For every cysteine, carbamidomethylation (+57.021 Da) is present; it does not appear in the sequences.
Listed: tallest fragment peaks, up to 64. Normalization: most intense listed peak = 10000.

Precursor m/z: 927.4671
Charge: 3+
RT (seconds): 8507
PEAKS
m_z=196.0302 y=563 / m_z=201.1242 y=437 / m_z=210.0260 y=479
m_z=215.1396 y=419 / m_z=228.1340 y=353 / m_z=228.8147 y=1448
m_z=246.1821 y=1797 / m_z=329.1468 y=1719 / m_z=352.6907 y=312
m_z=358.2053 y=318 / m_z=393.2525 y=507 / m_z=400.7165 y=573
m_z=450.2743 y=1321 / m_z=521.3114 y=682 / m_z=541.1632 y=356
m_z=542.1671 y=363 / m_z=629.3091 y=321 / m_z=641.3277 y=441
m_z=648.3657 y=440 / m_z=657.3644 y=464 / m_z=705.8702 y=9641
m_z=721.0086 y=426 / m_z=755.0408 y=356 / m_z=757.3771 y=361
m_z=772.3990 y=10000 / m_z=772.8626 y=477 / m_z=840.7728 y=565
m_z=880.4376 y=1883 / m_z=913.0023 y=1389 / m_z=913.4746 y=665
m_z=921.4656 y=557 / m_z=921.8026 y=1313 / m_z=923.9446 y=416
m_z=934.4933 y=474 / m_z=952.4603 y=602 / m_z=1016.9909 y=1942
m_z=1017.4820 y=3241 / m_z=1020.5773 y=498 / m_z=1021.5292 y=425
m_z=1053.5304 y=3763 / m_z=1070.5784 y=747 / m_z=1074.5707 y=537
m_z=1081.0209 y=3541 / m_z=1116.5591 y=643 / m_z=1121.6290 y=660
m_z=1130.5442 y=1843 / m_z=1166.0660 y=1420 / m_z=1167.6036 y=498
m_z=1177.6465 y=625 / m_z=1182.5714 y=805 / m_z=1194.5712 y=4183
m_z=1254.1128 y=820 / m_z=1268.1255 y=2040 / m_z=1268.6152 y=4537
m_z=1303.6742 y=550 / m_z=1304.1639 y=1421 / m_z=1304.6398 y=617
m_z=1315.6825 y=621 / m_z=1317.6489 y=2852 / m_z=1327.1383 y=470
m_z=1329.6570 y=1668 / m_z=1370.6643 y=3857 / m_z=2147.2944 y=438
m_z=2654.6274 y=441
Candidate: MEVQRRPWLVDYGESGEQVAGFVK (almost certain, 99%)
Chemical formula: C124H190N34O37S
Monoisotopic mass: 2779.3752 Da
Mass error: +1.5 ppm
Matched intensity: 49%
Backbone bonds with an ion: 14 of 23
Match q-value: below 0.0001
Protein match: Lysosomal protective protein (Ctsa, P16675)
Order not fixed by the main ion series: M1-E2, V3-R6, P7-V10, Y12-E14
Explained peaks: [(228.13, "int. VQ"), (246.18, "y2"), (393.25, "y3"), (400.72, "b6^2"), (450.27, "y4"), (521.31, "y5"), (648.37, "b10^2"), (705.87, "b11^2"), (840.77, "y22^3"), (880.44, "b14^2"), (921.47, "prec-18^3"), (921.80, "prec-17^3"), (923.94, "b15^2"), (934.49, "y9"), (952.46, "b16^2"), (1016.99, "b17^2"), (1021.53, "y10"), (1081.02, "b18^2"), (1130.54, "b19^2"), (1166.07, "b20^2"), (1194.57, "b21^2"), (1268.13, "b22^2"), (1317.65, "b23^2"), (1370.66, "y13")]

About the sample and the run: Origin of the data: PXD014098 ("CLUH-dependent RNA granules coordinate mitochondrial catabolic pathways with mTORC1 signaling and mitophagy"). The sample derives from Mus musculus. Sample details: material: primary hepatocytes; genotype: liver-specific Cluh knockout. For digestion, trypsin was used. Mass spectrometer: Q Exactive. Fragmentation method: HCD.